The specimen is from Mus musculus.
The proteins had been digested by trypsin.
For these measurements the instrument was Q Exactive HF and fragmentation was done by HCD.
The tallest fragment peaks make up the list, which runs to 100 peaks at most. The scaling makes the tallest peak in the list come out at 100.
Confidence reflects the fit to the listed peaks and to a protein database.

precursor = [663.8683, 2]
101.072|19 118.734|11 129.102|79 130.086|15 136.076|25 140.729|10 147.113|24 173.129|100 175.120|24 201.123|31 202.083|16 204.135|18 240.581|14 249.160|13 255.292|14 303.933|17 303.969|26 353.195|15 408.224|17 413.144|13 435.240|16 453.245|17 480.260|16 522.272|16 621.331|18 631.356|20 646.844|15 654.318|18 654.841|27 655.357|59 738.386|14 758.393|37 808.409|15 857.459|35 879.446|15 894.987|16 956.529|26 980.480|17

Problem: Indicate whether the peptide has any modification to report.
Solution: The answer is no.

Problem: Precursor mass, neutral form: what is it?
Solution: Mass (neutral) 1325.722 Da, computed as (m/z − 1.00728) × 2.

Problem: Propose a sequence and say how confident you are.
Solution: QNKVVHVNGFGK (confidence 99%)

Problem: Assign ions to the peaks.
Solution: 101.072 = a1 | 129.102 = y1-H2O | 130.086 = y1-NH3 | 147.113 = y1 | 204.135 = y2 | 353.195 = b3-H2O | 408.224 = y4 | 453.245 = b4-NH3 | 480.260 = b9-NH3²⁺ | 522.272 = y5 | 621.331 = y6 | 655.357 = parent-NH3²⁺ | 758.393 = y7 | 857.459 = y8 | 956.529 = y9